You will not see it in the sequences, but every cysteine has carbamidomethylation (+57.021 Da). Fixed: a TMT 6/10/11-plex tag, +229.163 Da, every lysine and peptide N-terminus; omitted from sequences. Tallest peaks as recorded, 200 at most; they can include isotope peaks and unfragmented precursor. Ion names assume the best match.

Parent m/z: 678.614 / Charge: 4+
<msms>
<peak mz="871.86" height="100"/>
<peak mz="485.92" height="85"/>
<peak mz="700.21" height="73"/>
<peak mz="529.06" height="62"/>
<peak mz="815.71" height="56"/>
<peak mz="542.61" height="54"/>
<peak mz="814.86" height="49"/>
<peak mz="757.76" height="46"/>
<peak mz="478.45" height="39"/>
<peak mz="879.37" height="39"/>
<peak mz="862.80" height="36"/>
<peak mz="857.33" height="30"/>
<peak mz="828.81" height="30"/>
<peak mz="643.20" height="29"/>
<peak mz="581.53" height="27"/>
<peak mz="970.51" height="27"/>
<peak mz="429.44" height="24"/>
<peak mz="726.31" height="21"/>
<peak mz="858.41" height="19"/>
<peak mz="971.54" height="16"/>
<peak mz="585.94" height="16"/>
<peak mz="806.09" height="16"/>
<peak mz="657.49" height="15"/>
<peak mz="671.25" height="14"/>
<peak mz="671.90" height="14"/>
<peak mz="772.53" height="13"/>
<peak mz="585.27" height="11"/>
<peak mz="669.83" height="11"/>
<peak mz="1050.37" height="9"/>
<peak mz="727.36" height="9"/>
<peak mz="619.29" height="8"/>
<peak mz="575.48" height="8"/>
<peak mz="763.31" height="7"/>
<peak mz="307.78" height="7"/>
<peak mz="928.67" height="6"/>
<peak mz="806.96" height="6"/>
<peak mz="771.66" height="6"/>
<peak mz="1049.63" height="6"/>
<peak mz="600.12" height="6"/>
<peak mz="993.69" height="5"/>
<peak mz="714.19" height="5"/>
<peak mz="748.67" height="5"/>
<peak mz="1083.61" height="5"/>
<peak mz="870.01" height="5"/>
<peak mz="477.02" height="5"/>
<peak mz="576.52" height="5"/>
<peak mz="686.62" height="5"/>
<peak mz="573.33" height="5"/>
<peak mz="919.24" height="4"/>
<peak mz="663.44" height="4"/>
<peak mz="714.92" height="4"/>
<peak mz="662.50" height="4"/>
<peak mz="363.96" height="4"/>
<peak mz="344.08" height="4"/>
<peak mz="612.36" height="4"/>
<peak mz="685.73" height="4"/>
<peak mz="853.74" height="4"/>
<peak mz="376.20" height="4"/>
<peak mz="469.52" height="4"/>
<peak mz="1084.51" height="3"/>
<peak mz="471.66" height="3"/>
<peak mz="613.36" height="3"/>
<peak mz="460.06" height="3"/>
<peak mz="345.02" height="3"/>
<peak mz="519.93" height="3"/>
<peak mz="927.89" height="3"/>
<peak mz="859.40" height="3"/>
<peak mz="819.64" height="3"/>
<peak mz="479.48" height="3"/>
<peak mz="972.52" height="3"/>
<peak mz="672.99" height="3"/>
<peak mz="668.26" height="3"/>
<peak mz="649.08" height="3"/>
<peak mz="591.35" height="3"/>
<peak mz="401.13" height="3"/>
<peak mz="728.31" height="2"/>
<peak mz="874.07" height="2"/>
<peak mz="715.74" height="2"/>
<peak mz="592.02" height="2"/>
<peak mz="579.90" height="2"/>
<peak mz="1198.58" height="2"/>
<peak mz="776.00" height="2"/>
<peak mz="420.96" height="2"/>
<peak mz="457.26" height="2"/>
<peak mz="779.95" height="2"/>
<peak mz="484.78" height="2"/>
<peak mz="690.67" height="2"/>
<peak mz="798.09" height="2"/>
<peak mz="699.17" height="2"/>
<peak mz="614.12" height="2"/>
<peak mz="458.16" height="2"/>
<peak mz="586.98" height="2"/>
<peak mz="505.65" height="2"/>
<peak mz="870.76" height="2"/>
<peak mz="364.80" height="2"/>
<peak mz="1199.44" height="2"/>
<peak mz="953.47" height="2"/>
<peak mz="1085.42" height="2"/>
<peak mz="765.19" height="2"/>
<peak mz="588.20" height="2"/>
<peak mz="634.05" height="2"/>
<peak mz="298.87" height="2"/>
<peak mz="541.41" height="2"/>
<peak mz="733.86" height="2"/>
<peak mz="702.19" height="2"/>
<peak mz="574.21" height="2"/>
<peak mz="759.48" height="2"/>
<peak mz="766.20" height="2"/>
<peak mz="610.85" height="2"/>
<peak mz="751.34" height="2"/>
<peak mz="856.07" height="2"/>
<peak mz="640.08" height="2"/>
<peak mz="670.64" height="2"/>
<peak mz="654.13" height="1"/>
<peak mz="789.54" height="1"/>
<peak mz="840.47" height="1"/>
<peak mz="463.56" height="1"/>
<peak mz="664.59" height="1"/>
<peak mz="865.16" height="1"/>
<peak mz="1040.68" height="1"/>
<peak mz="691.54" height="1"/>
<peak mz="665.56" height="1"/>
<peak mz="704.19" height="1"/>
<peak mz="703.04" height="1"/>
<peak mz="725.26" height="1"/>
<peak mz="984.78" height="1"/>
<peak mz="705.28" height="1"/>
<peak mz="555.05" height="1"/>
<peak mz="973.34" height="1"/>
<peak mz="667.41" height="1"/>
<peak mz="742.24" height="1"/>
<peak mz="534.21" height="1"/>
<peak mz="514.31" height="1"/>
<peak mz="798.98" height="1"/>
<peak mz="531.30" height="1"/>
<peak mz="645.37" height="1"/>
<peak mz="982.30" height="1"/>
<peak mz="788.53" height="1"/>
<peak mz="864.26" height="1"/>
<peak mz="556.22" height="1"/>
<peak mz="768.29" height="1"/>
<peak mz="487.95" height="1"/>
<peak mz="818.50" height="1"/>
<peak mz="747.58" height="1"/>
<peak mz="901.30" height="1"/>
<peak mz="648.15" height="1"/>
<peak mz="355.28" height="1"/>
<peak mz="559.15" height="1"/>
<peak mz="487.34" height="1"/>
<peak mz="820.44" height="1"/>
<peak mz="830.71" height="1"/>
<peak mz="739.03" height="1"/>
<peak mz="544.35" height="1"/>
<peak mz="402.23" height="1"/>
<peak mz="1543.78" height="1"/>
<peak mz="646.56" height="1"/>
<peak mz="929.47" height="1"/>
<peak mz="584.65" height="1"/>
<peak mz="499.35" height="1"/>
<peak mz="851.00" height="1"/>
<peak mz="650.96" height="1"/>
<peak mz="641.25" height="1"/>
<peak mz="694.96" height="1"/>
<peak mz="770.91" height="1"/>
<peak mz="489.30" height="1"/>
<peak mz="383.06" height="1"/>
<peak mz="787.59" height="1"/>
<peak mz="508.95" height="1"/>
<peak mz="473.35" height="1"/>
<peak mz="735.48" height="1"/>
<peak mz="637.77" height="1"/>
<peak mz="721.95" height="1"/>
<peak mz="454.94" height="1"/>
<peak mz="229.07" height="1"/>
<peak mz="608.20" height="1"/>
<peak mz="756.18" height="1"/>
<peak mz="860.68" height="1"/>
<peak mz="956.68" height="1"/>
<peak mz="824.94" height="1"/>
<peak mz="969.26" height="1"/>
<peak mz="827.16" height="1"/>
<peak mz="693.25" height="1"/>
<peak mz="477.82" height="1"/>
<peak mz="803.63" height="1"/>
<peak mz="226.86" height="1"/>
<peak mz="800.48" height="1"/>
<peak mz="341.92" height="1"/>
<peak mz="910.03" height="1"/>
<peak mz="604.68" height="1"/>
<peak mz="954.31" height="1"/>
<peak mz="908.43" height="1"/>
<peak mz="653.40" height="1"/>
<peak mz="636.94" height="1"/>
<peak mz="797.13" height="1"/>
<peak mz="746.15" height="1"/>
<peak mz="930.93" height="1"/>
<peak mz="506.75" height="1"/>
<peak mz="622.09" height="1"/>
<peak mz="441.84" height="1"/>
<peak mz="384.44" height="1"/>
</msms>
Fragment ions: 871.86 = y14(2+), 485.92 = b7(2+), 700.21 = y11(2+), 529.06 = y7(2+), 814.86 = y13(2+), 757.76 = y12(2+), 478.45 = y6(2+), 879.37 = b15(2+), 857.33 = b6, 828.81 = b14(2+), 643.20 = y9(2+), 581.53 = y14(3+), 970.51 = b7, 429.44 = b6(2+), 726.31 = b5, 858.41 = b6+i, 971.54 = b7+i, 806.09 = y13-H2O(2+), 657.49 = b10(2+), 671.25 = y10(2+), 585.27 = y8(2+), 1050.37 = y17(2+), 1049.63 = b18(2+), 993.69 = y16(2+), 1083.61 = b8, 612.36 = b4, 376.20 = y1, 1084.51 = b8+i, 1198.58 = b9, 1199.44 = b9+i
Candidate peptides:
* DGPLNMILDDGGDLTN[+0.9840]LIHTK (confidence 0.85)
* other (confidence 0.15)
Modified residues: deamidation on N16
Formula: C112[13C]8H197N27[15N]2O39S
Calculated mass: 2710.4253 Da
Intensity explained: 60%
Source protein: Adenosylhomocysteinase (AHCY, P23526)
Observed mass: 2710.427 Da

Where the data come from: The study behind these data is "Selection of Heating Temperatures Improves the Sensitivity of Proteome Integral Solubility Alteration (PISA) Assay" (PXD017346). Sample source (organism): Homo sapiens. Enzymatic digestion was performed using trypsin. Acquisition details: instrument Orbitrap Fusion, fragmentation CID. Low-resolution MS/MS; allow 0.5 m/z on fragment masses.